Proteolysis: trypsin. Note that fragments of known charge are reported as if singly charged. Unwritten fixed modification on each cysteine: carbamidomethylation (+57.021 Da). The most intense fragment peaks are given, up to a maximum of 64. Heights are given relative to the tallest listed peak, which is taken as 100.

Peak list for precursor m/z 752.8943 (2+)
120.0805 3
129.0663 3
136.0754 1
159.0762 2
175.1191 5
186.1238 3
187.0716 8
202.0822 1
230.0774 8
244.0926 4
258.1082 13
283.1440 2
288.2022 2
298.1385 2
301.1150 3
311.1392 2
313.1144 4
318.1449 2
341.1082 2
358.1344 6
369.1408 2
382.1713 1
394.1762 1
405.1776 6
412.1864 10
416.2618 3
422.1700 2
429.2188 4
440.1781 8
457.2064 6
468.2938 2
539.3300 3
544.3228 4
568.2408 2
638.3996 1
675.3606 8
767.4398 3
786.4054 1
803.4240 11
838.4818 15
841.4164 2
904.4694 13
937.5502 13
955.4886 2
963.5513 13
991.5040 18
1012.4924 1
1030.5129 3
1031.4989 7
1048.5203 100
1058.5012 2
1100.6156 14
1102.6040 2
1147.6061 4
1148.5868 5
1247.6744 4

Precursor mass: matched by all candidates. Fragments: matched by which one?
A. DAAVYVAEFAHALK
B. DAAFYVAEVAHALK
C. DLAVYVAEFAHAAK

Pick B, DAAFYVAEVAHALK. Matched fragment ions of the b and y series: 5 for A, 12 for B and 0 for C.

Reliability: 99%
Peak assignments: 120.0805 Imm-F; 136.0754 Imm-Y; 159.0762 a2+; 187.0716 b2+; 258.1082 b3+; 405.1776 b4+; 468.2938 y4+; 539.3300 y5+; 568.2408 b5+; 638.3996 y6+; 767.4398 y7+; 838.4818 y8+; 937.5502 y9+; 1100.6156 y10+; 1247.6744 y11+